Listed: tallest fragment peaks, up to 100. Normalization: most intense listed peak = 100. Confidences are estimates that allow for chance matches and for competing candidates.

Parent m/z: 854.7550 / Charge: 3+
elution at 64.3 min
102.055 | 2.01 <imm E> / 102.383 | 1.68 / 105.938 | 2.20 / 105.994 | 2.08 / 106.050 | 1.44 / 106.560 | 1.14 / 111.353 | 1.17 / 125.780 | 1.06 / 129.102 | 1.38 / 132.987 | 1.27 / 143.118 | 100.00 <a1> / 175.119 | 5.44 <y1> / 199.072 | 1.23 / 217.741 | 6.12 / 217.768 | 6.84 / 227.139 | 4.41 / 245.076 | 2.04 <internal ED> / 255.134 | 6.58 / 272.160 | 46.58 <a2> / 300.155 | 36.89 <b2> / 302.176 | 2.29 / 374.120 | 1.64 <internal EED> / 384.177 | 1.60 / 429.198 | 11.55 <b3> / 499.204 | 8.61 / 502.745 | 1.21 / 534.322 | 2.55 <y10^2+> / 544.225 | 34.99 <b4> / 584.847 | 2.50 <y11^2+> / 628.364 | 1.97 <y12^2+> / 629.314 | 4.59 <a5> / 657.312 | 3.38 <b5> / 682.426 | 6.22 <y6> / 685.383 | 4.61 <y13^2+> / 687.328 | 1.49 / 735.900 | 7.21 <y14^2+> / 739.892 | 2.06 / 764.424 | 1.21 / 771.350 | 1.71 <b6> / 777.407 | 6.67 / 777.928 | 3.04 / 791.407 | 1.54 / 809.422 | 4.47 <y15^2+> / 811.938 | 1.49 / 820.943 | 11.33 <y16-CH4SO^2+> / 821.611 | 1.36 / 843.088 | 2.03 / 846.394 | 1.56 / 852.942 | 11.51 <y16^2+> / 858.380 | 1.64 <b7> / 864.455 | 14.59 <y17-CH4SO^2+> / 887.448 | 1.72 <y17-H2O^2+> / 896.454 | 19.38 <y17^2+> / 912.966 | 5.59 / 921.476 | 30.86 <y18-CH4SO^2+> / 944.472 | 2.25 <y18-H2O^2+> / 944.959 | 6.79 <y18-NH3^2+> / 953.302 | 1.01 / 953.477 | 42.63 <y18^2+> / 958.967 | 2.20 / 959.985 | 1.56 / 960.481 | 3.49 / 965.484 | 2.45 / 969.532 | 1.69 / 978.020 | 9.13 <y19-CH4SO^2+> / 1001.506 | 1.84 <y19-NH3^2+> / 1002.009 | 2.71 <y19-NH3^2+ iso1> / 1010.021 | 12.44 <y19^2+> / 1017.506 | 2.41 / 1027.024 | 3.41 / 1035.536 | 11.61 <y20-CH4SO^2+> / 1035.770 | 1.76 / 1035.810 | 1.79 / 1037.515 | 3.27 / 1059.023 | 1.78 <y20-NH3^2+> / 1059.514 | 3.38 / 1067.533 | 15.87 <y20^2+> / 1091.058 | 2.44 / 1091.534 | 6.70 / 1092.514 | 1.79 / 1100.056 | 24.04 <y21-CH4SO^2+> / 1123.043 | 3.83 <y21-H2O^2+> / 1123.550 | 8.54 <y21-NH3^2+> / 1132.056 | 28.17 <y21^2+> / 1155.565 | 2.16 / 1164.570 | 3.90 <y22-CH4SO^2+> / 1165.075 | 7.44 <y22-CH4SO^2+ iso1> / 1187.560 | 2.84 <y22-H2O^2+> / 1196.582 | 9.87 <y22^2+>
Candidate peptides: {"[+57.0215]-LEEDINSSM[+15.9949]TNSTAASRPPVTLR": "leaning, 80%", "LE[+57.0215]EDINSSM[+15.9949]TNSTAASRPPVTLR": "doubtful, 10%"}
From protein: Poly(rC)-binding protein 1 (PCBP1, Q15365) | Residues: 79-101 | Measured neutral mass: 2561.243 Da

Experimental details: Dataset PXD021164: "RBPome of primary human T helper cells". Sample source (organism): Homo sapiens. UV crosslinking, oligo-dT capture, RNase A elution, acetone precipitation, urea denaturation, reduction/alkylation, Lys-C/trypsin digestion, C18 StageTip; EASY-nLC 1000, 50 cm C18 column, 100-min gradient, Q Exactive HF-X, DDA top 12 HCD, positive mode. Recorded for this sample: material: CD4+ T helper cells (TH0 culture); treatment: UV crosslinking; extract: oligo-dT RNA interactome capture eluate, RNase treated. The digest was prepared with trypsin. Dissociation method: HCD.